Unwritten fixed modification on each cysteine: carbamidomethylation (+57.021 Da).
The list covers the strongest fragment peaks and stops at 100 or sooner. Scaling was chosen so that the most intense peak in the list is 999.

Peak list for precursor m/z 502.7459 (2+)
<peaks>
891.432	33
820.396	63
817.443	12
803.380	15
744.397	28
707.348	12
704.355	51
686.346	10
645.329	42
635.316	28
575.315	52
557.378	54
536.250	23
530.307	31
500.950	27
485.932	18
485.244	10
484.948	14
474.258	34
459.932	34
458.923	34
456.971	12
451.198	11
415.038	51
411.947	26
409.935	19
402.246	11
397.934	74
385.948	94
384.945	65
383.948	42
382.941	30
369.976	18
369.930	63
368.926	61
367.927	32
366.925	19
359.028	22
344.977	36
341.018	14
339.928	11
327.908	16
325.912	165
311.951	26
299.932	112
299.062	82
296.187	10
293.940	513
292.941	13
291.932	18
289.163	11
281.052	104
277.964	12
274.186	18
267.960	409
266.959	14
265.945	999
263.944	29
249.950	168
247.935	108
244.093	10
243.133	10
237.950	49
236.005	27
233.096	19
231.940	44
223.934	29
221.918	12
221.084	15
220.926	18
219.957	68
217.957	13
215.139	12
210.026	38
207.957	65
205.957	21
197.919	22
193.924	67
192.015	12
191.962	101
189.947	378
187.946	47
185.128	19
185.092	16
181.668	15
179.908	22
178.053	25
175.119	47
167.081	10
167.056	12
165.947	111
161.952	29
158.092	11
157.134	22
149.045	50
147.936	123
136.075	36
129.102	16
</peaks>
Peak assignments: y1 +R = 175.119, y2 +N = 289.163, y3 +I = 402.246, y4 +Q = 530.307, y5 +D = 645.329, y6 +V = 744.397, y1-NH3 = 158.092, a2 = 233.096
Shortlist:
1. EMVDQINR (0.90)
Modifications: none
Molecular formula: C40H69N13O15S
Precursor error: +1.6 ppm
Matched intensity: 3%
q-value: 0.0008
Taxon: Mycobacterium tuberculosis
Probable co-eluting peptide: LAGQVETMR, charge 2, m/z 502.76; its peaks: b2 = 185.128, y4 = 536.250, y5 = 635.316, y7 = 820.396, y8 = 891.432

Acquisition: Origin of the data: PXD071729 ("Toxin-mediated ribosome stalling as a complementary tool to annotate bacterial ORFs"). The sample was taken from Mycobacterium tuberculosis H37Rv. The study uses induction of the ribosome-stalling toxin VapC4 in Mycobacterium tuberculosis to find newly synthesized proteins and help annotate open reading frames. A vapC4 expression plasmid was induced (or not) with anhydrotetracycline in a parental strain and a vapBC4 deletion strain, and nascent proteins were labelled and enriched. Digestion was done with trypsin. The spectra were recorded on Orbitrap Eclipse.